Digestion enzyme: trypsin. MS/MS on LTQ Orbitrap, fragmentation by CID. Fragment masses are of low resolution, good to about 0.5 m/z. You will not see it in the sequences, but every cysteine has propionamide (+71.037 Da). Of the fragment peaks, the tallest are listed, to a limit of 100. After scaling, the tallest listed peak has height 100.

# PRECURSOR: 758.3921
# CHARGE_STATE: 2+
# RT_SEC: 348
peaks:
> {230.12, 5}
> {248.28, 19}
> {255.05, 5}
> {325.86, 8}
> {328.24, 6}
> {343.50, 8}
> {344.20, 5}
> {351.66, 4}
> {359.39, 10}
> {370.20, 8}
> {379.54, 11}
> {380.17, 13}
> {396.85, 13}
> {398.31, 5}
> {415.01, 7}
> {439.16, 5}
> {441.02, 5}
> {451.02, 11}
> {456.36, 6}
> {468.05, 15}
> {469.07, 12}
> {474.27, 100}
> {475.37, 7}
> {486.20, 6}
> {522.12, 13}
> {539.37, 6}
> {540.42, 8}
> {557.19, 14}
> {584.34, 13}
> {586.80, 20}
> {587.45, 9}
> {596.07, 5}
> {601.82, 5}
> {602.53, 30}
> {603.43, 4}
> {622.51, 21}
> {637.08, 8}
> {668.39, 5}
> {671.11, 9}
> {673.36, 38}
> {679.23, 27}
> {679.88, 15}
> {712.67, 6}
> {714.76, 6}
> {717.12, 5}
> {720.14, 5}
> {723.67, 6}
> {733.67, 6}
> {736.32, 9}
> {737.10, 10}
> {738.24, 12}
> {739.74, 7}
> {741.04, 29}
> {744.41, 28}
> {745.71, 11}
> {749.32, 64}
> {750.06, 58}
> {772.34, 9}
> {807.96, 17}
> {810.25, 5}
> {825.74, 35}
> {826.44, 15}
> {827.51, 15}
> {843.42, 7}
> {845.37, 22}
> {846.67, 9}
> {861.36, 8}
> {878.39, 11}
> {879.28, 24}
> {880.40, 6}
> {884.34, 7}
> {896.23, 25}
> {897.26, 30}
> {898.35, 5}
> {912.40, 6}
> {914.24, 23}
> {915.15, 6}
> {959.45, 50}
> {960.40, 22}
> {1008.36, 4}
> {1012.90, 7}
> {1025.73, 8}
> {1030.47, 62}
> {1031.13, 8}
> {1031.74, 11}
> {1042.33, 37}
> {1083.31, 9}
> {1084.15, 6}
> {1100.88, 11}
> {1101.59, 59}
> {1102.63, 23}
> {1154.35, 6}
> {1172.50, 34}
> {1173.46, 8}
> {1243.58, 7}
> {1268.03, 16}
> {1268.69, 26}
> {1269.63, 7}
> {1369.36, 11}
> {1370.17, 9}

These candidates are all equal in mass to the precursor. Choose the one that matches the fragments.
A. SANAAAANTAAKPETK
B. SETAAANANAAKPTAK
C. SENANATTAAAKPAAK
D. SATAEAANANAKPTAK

SANAAAANTAAKPETK (A). b and y ions matched to peaks: 27 for A, 3 for B, 4 for C and 6 for D.

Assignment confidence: high
Peak identities: [(248.28, "y2"), (474.27, "y4"), (602.53, "y5"), (673.36, "y6"), (744.41, "y7"), (845.37, "y8"), (959.45, "y9"), (1030.47, "y10"), (1101.59, "y11"), (1172.50, "y12"), (586.80, "y12^2"), (1243.58, "y13"), (622.51, "y13^2"), (679.23, "y14^2"), (344.20, "b4"), (486.20, "b6"), (557.19, "b7"), (772.34, "b9"), (843.42, "b10"), (914.24, "b11"), (1042.33, "b12"), (1268.69, "b14"), (230.12, "y2-H2O"), (456.36, "y4-H2O"), (584.34, "y5-H2O"), (827.51, "y8-H2O"), (255.05, "b3-H2O"), (398.31, "b5-NH3"), (468.05, "b6-H2O"), (539.37, "b7-H2O"), (826.44, "b10-NH3"), (749.32, "prec-H2O^2"), (475.37, "y4 isotope"), (603.43, "y5 isotope"), (915.15, "b11 isotope"), (960.40, "y9 isotope"), (1102.63, "y11 isotope"), (1173.46, "y12 isotope"), (1269.63, "b14 isotope")]